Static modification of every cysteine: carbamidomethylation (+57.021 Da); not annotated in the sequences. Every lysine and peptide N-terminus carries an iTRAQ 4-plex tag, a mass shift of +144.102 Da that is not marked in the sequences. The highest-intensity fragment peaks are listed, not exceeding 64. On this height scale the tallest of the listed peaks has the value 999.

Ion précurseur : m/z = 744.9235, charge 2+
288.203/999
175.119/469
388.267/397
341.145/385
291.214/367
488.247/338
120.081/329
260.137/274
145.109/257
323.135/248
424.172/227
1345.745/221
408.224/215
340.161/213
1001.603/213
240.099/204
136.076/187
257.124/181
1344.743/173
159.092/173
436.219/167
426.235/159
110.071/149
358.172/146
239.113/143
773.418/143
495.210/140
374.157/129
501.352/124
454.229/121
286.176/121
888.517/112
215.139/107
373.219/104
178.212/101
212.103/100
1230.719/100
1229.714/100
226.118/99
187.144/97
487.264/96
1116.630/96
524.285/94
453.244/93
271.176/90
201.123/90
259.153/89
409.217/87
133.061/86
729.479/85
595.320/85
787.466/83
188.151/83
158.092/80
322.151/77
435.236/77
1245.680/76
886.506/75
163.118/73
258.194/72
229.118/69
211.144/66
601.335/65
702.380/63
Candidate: N(deam)IDLTAIISDLR
Confidence: 0.99
Modifications: deamidation on N1 | Chemical formula: C62[13C]3H113N16[15N]O22 | Precursor mass error: +0.5 ppm | Explained intensity: 36% | Bond coverage: 9 of 11 | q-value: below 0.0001 | Source protein: Outer dense fiber protein 2 (Odf2, A3KGV1) | Residues: 624-635 | Precursor neutral mass: 1487.832 Da | Order taken from the database: I8-D10
Assignments:
- 175.119: y1+
- 288.203: y2+
- 787.466: y7+
- 888.517: y8+
- 1001.603: y9+
- 1116.630: y10+
- 1229.714: y11+
- 260.137: b1+
- 373.219: b2+
- 488.247: b3+
- 601.335: b4+
- 702.380: b5+
- 773.418: b6+
- 886.506: b7+
- 158.092: y1-NH3+
- 271.176: y2-NH3+
- 286.176: internal LTA
- 145.109: tag ion
- 1230.719: y11+ isotope

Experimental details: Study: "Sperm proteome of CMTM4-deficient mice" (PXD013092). Sample: Mus musculus. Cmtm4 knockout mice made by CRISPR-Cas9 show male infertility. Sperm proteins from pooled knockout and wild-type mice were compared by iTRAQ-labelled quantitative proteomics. Sample details: material: sperm; itraq mix: Cmtm4 knockout and wild type. Enzyme: trypsin. Spectra were acquired on Q Exactive.